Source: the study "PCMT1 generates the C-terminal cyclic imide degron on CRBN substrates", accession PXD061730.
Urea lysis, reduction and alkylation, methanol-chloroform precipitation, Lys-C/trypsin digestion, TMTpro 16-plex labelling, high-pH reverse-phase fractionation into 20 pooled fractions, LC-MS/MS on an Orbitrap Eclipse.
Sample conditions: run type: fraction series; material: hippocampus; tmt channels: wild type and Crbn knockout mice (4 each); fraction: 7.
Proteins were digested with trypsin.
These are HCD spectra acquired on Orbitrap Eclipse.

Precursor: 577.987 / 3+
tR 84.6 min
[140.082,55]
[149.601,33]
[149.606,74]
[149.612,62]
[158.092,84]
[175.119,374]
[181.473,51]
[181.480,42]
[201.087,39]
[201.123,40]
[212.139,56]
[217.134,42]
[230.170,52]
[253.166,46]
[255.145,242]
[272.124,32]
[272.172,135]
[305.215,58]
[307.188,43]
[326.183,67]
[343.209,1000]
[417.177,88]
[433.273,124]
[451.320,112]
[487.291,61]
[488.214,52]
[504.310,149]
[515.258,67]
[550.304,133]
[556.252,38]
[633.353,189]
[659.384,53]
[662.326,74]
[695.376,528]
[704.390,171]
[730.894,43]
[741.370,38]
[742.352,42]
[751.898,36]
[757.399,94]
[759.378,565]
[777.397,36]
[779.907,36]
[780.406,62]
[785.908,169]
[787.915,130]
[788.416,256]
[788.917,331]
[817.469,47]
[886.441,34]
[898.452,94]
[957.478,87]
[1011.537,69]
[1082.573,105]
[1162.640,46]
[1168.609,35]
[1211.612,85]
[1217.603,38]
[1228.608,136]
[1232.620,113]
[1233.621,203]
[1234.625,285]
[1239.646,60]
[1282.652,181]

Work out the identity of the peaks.
175.119: y1
272.172: y2
343.209: y3
515.258: y5
662.326: y6
759.378: y7
550.304: y10^2
433.273: b1
504.310: b2
633.353: b3
704.390: b4
817.469: b5
487.291: b6^2
695.376: b10^2
730.894: b11^2
158.092: y1-NH3
255.145: y2-NH3
326.183: y3-NH3
741.370: y7-H2O
742.352: y7-NH3
898.452: y8-NH3
1011.537: y9-NH3
1082.573: y10-NH3
1211.612: y11-NH3
1282.652: y12-NH3
201.087: internal AE
272.124: internal AEA
417.177: internal PFGD
488.214: internal PFGDA
305.215: whole tag

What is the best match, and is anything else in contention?
- (tmtpro)-QAEALRPFGDAPR | 0.99

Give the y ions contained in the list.
y1, y2, y3, y5, y6, y7 and y10.